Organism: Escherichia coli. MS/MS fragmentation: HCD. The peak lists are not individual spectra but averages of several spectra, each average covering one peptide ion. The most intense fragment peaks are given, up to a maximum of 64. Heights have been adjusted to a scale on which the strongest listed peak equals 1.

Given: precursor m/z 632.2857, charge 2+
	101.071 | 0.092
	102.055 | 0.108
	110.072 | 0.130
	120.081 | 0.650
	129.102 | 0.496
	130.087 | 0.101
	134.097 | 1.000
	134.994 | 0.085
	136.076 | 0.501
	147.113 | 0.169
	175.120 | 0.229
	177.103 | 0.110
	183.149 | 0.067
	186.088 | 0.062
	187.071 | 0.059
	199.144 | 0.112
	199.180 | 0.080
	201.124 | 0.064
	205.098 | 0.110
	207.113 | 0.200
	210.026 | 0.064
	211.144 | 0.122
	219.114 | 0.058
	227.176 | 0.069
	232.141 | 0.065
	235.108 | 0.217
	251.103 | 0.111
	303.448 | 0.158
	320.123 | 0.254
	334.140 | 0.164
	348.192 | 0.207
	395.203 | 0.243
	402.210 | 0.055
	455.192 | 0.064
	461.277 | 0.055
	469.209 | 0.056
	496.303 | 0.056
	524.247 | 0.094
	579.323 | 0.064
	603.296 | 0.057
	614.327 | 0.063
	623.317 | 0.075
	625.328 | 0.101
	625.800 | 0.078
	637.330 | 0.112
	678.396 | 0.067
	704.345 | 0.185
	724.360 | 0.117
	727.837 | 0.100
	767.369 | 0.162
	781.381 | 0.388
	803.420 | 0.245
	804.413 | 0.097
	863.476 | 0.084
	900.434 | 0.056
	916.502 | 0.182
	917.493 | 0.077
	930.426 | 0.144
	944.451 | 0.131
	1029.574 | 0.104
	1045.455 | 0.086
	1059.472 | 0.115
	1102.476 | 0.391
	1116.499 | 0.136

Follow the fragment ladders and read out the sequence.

Precursor neutral mass is 1262.557 Da (m/z 632.2857, charge state 2+).

From the C-terminus, the y series, with water plus one proton (19.018) as its origin:
y1 175.120: +156.102 = R
y2 232.141: +57.021 = G
y3 395.203: +163.062 = Y
y4 524.247: +129.044 = possibly E
y5 637.330: +113.083 = L/I
y6 724.360: +87.030 = S
y7 781.381: +57.021 = G
y8 944.451: +163.070 = Y
y9 1059.472: +115.021 = D
y10 1116.499: +57.027 = G
The last y ion falls 147.07 short of MH+, which corresponds to F

b ladder, starting at 1.007 for a proton, read from the N-terminus:
b2 205.098: +204.091 = a gap that could be F + G
b3 320.123: +115.025 = D

The steps fix FGDYGSL(129.044 Da)YGR, where a mass stands for residues that they leave open. Any L could be I.

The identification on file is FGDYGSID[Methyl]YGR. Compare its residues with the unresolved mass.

D[Methyl] accounts for the 129.044 gap (calc. 129.043).
Its calculated mass is 1262.557 Da, and the precursor gives 1262.557.

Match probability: 0.99
Ions assigned: 175.120: y1 | 232.141: y2 | 395.203: y3 | 524.247: y4 | 637.330: y5 | 724.360: y6 | 781.381: y7 | 944.451: y8 | 1059.472: y9 | 1116.499: y10 | 205.098: b2 | 320.123: b3 | 177.103: a2 | 120.081: F immonium | 136.076: Y immonium